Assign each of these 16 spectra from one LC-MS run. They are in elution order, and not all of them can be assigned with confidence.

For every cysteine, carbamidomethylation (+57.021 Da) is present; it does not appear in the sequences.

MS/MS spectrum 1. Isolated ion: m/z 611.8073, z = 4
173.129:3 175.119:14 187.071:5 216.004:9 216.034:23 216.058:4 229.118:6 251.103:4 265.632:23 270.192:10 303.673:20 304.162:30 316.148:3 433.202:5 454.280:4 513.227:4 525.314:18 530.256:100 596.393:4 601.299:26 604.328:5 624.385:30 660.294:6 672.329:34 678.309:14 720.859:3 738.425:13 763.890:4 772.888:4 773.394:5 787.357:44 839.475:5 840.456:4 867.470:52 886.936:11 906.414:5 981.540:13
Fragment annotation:
175.12,y1
304.16,y2
433.20,y3
530.26,y4
265.63,y4(2+)
601.30,y5
672.33,y6
787.36,y7
270.19,b2
454.28,b4
525.31,b5
624.39,b6
738.43,b7
867.47,b8
604.33,b11(2+)
772.89,b14(2+)
886.94,b16(2+)
513.23,y4-NH3
720.86,b13-NH3(2+)
763.89,b14-H2O(2+)
839.48,a8
187.07,internal DA
229.12,internal ID
251.10,internal YS
316.15,internal SID
678.31,internal PKDYSS
773.39,b14(2+) M+1
ID: RLPSAVNQ[+0.9840]PKDYSSIDAAPEER (very likely, 95%)
Precursor error: +0.9 ppm | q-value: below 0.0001 | Neutral mass: 2443.200 Da

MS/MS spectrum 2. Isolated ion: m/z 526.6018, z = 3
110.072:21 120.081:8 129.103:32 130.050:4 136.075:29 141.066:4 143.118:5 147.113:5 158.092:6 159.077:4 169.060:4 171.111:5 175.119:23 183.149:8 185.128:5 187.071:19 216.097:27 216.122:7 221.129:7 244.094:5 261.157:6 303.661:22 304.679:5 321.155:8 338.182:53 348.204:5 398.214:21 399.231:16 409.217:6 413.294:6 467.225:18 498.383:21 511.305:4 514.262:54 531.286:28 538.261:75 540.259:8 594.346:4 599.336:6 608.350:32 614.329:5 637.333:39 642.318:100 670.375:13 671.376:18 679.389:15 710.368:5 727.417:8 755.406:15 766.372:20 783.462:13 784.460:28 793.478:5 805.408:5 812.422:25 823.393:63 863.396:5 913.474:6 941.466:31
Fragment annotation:
175.12,y1
338.18,y2
467.23,y3
538.26,y4
637.33,y5
766.37,y6
823.39,y7
399.23,b3
514.26,b4
642.32,b5
755.41,b6
812.42,b7
941.47,b8
158.09,y1-NH3
321.16,y2-NH3
614.33,a5
913.47,a8
143.12,internal LG-CO
159.08,internal GE-CO
169.06,internal GE-H2O
171.11,internal LG
187.07,internal GE
216.10,internal DQ-CO
244.09,internal DQ
136.08,imm. Y
ID: RIEDQLGEVAEYR (near certain, 99%)
Precursor error: -0.6 ppm | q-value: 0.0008 | Neutral mass: 1576.784 Da

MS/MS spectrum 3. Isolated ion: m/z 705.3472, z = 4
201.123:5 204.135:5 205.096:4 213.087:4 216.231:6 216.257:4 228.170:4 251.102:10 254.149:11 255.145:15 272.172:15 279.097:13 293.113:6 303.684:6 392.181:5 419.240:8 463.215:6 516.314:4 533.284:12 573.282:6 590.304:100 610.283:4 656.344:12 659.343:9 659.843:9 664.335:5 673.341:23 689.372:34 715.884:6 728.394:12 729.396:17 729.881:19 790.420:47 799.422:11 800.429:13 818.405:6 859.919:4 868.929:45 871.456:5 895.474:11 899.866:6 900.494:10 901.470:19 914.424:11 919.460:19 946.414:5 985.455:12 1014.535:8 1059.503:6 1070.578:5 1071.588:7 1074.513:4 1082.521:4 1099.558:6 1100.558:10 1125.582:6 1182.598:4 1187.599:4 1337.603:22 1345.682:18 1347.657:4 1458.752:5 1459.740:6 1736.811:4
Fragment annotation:
272.17,y2
419.24,y3
533.28,y4
590.30,y5
689.37,y6
790.42,y7
919.46,y8
1082.52,y9
1125.58,b10
1182.60,b11
1345.68,b12
673.34,b12(2+)
1458.75,b13
729.88,b13(2+)
868.93,b15(2+)
255.15,y2-NH3
573.28,y5-NH3
254.15,b3-H2O
664.34,b12-H2O(2+)
859.92,b15-H2O(2+)
201.12,internal TV
228.17,internal VK
251.10,internal YD-CO
279.10,internal YD
293.11,internal YE
392.18,internal IYD
ID: ATVKPIRDEDGYIYDYETVGNFPR (near certain, 99%)
Precursor error: -0.5 ppm | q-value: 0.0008 | Neutral mass: 2817.360 Da

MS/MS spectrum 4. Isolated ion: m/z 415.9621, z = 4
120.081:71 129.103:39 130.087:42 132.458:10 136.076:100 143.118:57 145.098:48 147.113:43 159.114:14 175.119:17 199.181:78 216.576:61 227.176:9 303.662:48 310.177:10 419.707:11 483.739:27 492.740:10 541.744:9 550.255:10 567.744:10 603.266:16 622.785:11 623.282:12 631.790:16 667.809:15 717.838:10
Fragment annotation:
147.11,y1
310.18,y2
550.26,y10(2+)
631.79,y11(2+)
717.84,y13(2+)
227.18,b2
129.10,y1-H2O
130.09,y1-NH3
541.74,y10-NH3(2+)
622.79,y11-H2O(2+)
623.28,y11-NH3(2+)
199.18,a2
136.08,imm. Y
ID: LITAYDQPALGAVYK and a calcium ion in place of two protons (+37.947 Da), position not fixed by the fragments (toss-up, 40%)
Neutral mass: 1659.819 Da

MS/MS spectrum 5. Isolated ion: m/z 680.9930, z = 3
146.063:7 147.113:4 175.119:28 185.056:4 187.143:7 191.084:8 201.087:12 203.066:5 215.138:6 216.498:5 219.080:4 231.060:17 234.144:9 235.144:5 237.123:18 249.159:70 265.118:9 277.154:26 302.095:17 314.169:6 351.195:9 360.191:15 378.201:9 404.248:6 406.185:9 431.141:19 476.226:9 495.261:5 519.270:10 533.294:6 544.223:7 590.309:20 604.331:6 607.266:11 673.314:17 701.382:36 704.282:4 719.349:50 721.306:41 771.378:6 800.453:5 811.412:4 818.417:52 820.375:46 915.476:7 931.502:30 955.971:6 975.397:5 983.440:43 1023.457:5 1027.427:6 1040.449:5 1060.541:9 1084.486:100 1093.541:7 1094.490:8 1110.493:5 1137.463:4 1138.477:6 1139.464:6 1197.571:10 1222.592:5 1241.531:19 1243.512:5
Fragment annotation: none made
ID: no peptide assigned
Neutral mass: 2039.957 Da

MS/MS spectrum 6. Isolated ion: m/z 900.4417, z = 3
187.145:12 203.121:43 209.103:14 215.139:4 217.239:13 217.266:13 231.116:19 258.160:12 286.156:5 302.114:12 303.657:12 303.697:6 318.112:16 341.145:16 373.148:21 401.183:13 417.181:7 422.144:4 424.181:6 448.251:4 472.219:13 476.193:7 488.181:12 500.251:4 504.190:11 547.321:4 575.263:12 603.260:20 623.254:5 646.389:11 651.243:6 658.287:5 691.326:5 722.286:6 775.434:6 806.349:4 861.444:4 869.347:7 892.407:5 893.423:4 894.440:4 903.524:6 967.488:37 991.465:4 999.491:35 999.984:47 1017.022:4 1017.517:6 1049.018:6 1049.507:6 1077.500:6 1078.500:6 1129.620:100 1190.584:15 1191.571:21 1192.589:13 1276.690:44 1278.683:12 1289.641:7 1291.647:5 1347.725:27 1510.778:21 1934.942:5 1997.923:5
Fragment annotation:
691.33,y5
1077.50,y9
1190.58,y10
209.10,b2
623.25,b6
806.35,b8-NH3
1078.50,y9 M+1
ID: HAQDGNTVLFSTHVLSVAEQLCDR isolated at M+2 (very likely, 85%)
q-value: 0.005 | Neutral mass: 2698.303 Da (M+2 peak)

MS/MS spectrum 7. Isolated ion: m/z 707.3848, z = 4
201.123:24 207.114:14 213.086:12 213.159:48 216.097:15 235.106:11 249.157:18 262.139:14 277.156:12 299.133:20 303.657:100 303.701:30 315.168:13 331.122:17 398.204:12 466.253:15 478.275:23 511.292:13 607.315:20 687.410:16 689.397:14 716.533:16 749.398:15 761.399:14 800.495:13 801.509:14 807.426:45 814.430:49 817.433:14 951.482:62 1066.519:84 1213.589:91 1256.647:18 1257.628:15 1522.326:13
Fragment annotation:
262.14,y2
814.43,y7
1256.65,y11
749.40,y13(2+)
213.16,b2
511.29,b5-H2O
ID: IVSQTVLATTSNLIQGQEKPNDLIDK isolated at M+1 (toss-up, 40%); else IVSQTVLATTSN[+0.9840]LIQGQEKPNDLIDK (long shot, 15%)
Deamidation and a 13C precursor both add about 1 Da.
Neutral mass: 2825.510 Da (M+1 peak)

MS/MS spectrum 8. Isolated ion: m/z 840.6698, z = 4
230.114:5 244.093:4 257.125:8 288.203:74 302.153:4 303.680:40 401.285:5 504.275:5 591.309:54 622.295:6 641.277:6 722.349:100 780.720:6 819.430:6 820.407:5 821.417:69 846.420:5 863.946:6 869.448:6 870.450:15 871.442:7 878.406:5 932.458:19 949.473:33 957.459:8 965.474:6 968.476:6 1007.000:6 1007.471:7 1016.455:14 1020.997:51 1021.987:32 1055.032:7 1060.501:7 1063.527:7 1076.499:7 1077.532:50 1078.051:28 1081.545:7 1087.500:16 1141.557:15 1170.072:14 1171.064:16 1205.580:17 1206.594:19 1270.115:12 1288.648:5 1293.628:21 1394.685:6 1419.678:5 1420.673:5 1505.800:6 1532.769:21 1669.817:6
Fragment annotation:
288.20,y2
504.28,y4
591.31,y5
722.35,y6
821.42,y7
949.47,y8
1077.53,y10
1205.58,y11
302.15,b3
1288.65,b12
1419.68,b13
1532.77,b14
1669.82,b15
863.95,b16(2+)
1021.00,b19(2+)
1141.56,b21(2+)
1170.07,b22(2+)
932.46,y8-NH3
1060.50,y10-NH3
1171.06,y22-NH3(2+)
244.09,internal GGE
257.13,internal QGA
1206.59,y11 M+1
1420.67,b13 M+1
ID: MGLTSEILRDTAMIHGGEQLQGAQVMSTDLR isolated at M+1 (near certain, 99%)
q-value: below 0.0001 | Neutral mass: 3358.650 Da (M+1 peak)

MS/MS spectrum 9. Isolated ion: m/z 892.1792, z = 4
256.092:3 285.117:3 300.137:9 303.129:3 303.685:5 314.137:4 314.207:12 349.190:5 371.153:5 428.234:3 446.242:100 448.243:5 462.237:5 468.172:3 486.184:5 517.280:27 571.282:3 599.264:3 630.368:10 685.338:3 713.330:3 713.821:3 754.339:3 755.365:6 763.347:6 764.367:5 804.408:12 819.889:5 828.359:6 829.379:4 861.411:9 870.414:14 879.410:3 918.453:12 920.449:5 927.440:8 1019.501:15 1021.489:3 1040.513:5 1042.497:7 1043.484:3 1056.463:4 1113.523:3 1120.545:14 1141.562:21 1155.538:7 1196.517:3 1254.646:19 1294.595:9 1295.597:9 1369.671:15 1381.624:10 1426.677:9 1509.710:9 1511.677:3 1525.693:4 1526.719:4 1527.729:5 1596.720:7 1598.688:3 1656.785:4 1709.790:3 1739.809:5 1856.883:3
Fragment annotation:
1381.62,y11
599.26,y14(3+)
1369.67,b12
1709.79,b29(2+)
ID: VSLTCLVTNFFSEAISVEWERN[+0.9840]GELEQDYK isolated at M+1 (long shot, 30%)
Neutral mass: 3564.688 Da (M+1 peak)

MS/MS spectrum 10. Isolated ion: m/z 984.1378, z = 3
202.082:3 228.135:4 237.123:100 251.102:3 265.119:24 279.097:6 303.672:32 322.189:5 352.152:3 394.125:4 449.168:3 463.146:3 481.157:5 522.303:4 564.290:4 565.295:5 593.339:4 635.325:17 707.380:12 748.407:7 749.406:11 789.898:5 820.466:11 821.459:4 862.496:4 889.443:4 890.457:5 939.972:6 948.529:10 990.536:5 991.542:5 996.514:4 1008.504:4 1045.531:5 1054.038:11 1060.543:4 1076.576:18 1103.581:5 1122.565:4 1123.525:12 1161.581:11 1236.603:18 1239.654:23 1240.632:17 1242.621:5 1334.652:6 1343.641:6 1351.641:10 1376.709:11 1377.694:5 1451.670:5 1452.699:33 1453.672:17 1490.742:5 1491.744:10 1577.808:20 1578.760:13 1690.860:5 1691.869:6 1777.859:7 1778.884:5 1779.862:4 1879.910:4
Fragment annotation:
322.19,y2
522.30,y4
593.34,y5
707.38,y6
820.47,y7
948.53,y8
1076.58,y9
1239.65,y10
1376.71,y11
1490.74,y12
1577.81,y13
1690.86,y14
889.44,y15(2+)
939.97,y16(2+)
996.51,y17(2+)
1054.04,y18(2+)
1103.58,y19(2+)
1242.62,y21(2+)
1343.64,y23(2+)
265.12,b2
352.15,b3
1045.53,y18-NH3(2+)
1334.65,y23-H2O(2+)
449.17,b4-H2O
237.12,a2
202.08,internal SN
228.14,internal LN
251.10,internal YS
279.10,internal DY
394.13,internal DYD
481.16,internal SDYD
1691.87,y14 M+1
ID: TYSDYDVN[+0.9840]LTSLSNHYQQLNASIFR (likely, 70%); else TYSDYDVNLTSLSN[+0.9840]HYQQLNASIFR (long shot, 20%); else TYSDYDVNLTSLSNHYQ[+0.9840]QLNASIFR (long shot, 5%)
The doubt is over which residue is modified.
Neutral mass: 2949.392 Da

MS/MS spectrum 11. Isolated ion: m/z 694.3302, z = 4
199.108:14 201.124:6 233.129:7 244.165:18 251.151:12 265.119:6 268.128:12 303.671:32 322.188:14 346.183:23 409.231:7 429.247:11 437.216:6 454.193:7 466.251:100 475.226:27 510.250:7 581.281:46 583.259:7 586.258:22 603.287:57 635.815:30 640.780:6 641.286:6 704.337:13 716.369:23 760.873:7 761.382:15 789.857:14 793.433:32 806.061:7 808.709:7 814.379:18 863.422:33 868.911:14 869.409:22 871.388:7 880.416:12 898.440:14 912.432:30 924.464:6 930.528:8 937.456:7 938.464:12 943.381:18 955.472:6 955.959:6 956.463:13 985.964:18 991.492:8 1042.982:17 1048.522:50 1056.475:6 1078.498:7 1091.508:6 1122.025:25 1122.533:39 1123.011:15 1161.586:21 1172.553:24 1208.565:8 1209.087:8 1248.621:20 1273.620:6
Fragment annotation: none made
ID: none found
Neutral mass: 2773.292 Da

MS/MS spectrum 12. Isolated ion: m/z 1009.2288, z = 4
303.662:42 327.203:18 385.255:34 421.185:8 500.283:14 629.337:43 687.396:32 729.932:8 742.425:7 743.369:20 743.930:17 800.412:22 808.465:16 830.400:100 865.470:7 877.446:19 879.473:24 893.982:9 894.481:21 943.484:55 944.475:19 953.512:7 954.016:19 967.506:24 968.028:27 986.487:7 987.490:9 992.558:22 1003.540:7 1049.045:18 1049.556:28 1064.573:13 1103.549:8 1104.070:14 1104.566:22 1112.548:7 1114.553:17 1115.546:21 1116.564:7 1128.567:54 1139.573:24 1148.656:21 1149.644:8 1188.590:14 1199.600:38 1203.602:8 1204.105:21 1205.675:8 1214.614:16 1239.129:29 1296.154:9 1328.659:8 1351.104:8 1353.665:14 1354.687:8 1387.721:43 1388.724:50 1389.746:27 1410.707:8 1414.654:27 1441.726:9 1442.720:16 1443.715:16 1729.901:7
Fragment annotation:
385.26,y3
500.28,y4
743.37,y6
830.40,y7
943.48,y8
1128.57,y10
1199.60,y11
1328.66,y12
629.34,b5
742.43,b6
879.47,b7
992.56,b8
1148.66,b10
1205.68,b11
687.40,b13(2+)
743.93,b14(2+)
865.47,b16(2+)
893.98,b17(2+)
967.51,b18(2+)
1049.05,b19(2+)
327.20,internal LGVG
1049.56,b19(2+) M+1
ID: RLFPDIHLGVGPAIQDGFYYDTDN[+0.9840]EAGQISNEDLPR (toss-up, 60%); else RLFPDIHLGVGPAIQDGFYYDTDNEAGQISNEDLPR isolated at M+1 (long shot, 25%)
Neutral mass: 4032.886 Da

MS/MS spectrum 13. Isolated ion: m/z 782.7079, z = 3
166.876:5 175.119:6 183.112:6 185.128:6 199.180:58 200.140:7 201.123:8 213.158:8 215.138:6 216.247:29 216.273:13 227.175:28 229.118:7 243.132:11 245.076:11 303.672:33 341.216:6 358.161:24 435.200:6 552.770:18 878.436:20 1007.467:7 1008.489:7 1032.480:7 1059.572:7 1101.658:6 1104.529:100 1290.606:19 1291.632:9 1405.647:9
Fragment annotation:
175.12,y1
435.20,y3
878.44,y7
1007.47,y8
1104.53,y9
552.77,y9(2+)
1290.61,y10
1405.65,y11
227.18,b2
199.18,a2
183.11,internal SI-H2O
201.12,internal SI
215.14,internal LE-CO
229.12,internal DL
243.13,internal LE
245.08,internal ED
358.16,internal LED
ID: LLEDLEDLDWPESIKDMQ[+0.9840]R (very likely, 90%)
Precursor error: -3.3 ppm | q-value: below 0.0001 | Neutral mass: 2345.102 Da

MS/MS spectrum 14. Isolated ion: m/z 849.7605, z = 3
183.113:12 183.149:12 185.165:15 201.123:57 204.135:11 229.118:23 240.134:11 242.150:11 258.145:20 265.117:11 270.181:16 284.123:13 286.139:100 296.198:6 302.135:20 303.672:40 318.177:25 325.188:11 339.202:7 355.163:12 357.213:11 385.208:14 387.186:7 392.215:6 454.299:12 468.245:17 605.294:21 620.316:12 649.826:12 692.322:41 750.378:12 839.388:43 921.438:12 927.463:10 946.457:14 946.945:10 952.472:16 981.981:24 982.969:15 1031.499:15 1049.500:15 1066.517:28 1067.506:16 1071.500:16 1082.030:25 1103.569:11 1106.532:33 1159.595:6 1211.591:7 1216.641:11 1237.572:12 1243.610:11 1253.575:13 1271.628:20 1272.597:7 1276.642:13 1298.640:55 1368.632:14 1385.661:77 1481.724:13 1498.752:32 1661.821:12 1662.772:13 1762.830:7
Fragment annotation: none made
ID: unidentified
Neutral mass: 2546.260 Da

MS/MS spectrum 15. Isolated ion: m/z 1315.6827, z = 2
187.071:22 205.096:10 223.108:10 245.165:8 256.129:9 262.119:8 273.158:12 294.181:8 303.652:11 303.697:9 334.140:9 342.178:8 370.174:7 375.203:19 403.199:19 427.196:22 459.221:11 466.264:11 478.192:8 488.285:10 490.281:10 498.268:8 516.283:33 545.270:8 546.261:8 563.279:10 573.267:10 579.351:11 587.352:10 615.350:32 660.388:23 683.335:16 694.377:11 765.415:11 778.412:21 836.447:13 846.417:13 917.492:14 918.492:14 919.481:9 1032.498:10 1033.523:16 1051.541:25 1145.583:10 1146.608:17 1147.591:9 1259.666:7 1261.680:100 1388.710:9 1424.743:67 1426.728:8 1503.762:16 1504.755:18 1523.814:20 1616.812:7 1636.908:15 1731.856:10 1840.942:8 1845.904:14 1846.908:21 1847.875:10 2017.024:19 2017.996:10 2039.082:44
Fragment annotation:
294.18,y2
466.26,y4
579.35,y5
694.38,y6
765.42,y7
836.45,y8
1051.54,y10
1261.68,y12
1424.74,y13
1523.81,y14
1636.91,y15
2039.08,y19
205.10,b2
262.12,b3
478.19,b5
1033.52,y10-H2O
1146.61,y11-H2O
1147.59,y11-NH3
573.27,b6-H2O
187.07,internal GE
256.13,internal PTG
334.14,internal FGE
403.20,internal PTGF
516.28,internal PTGFL
615.35,internal PTGFLV
ID: GFGESIPTGFLVYPISQAADITAFK isolated at M+1 (near certain, 99%)
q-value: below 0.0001 | Neutral mass: 2629.351 Da (M+1 peak)

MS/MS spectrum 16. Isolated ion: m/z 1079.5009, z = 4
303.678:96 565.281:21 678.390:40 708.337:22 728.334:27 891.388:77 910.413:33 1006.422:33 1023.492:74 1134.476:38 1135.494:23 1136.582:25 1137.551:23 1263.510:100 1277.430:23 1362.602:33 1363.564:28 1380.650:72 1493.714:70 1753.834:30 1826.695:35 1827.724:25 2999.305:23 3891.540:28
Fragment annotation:
565.28,y4
728.33,y5
891.39,y6
1006.42,y7
1134.48,y8
1263.51,y9
1362.60,y10
678.39,b6
1023.49,b9
1136.58,b10
1380.65,b12
1493.71,b13
ID: HVLSQISEEIEDIFLGM[+15.9949]GFQVVDGYEVEQDYYNFER isolated at M+1 (very likely, 85%)
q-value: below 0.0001 | Neutral mass: 4313.974 Da (M+1 peak)

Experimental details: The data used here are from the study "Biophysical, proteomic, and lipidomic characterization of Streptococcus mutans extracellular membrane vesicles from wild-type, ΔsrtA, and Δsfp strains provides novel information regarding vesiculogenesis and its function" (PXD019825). Derived from Streptococcus mutans serotype C. The sample: material: cytoplasmic membrane; medium: Terleckyj defined medium; genotype: wild type. Proteins were cut into peptides with trypsin. For these measurements the instrument was Q Exactive HF.